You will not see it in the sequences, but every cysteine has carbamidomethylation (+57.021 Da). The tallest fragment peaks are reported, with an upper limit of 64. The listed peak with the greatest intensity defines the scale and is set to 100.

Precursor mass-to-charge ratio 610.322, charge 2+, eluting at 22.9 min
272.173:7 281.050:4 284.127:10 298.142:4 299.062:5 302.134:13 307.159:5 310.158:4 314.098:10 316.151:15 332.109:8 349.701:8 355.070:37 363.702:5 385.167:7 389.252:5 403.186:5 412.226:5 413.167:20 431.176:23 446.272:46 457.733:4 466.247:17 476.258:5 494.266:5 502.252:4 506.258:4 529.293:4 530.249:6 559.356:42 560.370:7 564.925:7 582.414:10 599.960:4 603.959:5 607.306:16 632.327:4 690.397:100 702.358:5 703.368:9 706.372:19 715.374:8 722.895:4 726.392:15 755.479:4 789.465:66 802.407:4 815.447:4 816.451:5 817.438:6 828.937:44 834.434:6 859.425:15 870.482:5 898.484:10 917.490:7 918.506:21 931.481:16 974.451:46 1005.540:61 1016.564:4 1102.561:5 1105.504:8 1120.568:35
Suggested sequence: VDSEVMLGTLR
Estimated confidence: 99%
Lower-ranked matches: none
Modified residues: none; Formula: C51H90N14O18S; Explained intensity: 54%; Protein's organism: Myxococcus xanthus; Order not fixed by the main ion series: T9-R11
Ion assignments:
272.173 7 ?
281.050 4 ?
284.127 10 b3-H2O
298.142 4 internal-SEV-H2O
299.062 5 ?
302.134 13 b3
307.159 5 ?
310.158 4 ?
314.098 10 internal-DSE-H2O
316.151 15 internal-SEV
332.109 8 internal-DSE
349.701 8 ?
355.070 37 ?
363.702 5 ?
385.167 7 ?
389.252 5 y3
403.186 5 a4
412.226 5 ?
413.167 20 b4-H2O
431.176 23 b4
446.272 46 y4
457.733 4 ?
466.247 17 ?
476.258 5 ?
494.266 5 y9-H2O 2+
502.252 4 a5
506.258 4 ?
529.293 4 ?
530.249 6 b5
559.356 42 y5
560.370 7 ?
564.925 7 ?
582.414 10 ?
599.960 4 ?
603.959 5 ?
607.306 16 ?
632.327 4 ?
690.397 100 y6
702.358 5 ?
703.368 9 ?
706.372 19 ?
715.374 8 ?
722.895 4 ?
726.392 15 ?
755.479 4 ?
789.465 66 y7
802.407 4 ?
815.447 4 ?
816.451 5 ?
817.438 6 ?
828.937 44 ?
834.434 6 ?
859.425 15 ?
870.482 5 ?
898.484 10 ?
917.490 7 ?
918.506 21 y8
931.481 16 ?
974.451 46 ?
1005.540 61 y9
1016.564 4 ?
1102.561 5 y10-H2O
1105.504 8 ?
1120.568 35 y10

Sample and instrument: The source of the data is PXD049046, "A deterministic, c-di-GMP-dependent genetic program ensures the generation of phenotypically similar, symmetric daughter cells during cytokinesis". organism=Myxococcus xanthus. Sample details: material: cells; treatment: biotin 100 µM and cephalexin 35 µg/ml; time: 4 h; medium: 1% CTT liquid medium; extract: streptavidin enrichment of biotinylated proteins, on-bead tryptic digest. Peptides were produced with trypsin as the protease. Which instrument and fragmentation? Orbitrap Exploris 480 and HCD.